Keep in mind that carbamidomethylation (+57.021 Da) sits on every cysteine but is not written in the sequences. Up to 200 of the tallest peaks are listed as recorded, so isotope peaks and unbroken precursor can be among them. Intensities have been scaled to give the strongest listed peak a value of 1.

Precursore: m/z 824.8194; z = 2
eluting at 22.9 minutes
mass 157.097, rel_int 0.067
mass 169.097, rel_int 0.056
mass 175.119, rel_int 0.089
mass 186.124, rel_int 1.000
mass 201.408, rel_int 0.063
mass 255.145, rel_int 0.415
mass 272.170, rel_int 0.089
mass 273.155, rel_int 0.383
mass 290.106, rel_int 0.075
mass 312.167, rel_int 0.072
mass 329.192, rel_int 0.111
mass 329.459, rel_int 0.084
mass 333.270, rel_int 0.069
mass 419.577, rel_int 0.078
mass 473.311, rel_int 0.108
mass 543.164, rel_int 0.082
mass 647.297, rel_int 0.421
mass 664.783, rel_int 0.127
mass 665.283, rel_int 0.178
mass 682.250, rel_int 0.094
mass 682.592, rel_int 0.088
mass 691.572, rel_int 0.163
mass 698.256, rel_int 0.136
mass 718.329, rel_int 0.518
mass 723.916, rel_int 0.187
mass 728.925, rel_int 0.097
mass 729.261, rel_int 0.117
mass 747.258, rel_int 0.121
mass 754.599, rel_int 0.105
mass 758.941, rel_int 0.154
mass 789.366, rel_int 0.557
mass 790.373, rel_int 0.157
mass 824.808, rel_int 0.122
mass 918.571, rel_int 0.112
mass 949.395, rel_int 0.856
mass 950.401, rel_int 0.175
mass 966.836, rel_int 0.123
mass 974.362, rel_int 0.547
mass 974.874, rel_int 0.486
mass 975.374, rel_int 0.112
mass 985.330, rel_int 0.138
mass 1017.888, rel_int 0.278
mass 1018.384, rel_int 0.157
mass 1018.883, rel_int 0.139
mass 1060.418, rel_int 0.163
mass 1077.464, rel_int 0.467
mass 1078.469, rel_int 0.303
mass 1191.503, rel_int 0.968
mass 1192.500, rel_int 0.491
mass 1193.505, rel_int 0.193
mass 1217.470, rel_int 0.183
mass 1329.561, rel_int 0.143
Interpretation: CCHNQCAAGCTGPR
Certainty: 90%
Modifications: only the fixed ones | Elemental formula: C60H97N25O22S4 | Calculated monoisotopic mass: 1647.6123 Da | Share of listed intensity explained: 53% | Cleavages seen: 10 of 13 | From protein: Epidermal growth factor receptor (EGFR, P00533) | Protein positions: 231-244 | Organism: Homo sapiens
Fragment assignments: 1191.503 [y11]; 949.395 [y9]; 789.366 [y8]; 718.329 [y7]; 1192.500 [y11 iso1]; 1077.464 [y10]; 647.297 [y6]; 255.145 [y2-NH3]; 1078.469 [y10 iso1]; 1193.505 [y11 iso2]; 665.283 [y12++ iso1]; 950.401 [y9 iso1]; 1060.418 [y10-NH3]; 790.373 [y8 iso1]; 664.783 [y12++]; 824.808 [prec++]; 329.192 [y3]; 272.170 [y2]; 175.119 [y1]; 312.167 [y3-NH3]

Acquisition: The origin of the sample is Homo sapiens. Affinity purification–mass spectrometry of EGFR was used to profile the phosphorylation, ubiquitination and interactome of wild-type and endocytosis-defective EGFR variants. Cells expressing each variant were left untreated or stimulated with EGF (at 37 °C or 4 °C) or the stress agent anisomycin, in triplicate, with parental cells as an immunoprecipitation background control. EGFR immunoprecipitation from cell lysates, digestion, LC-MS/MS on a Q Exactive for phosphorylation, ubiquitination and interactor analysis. Sample conditions: material: cells; genotype: wild type EGFR; extract: EGFR immunoprecipitate; method: AP-MS, Q Exactive. Fragmented using HCD.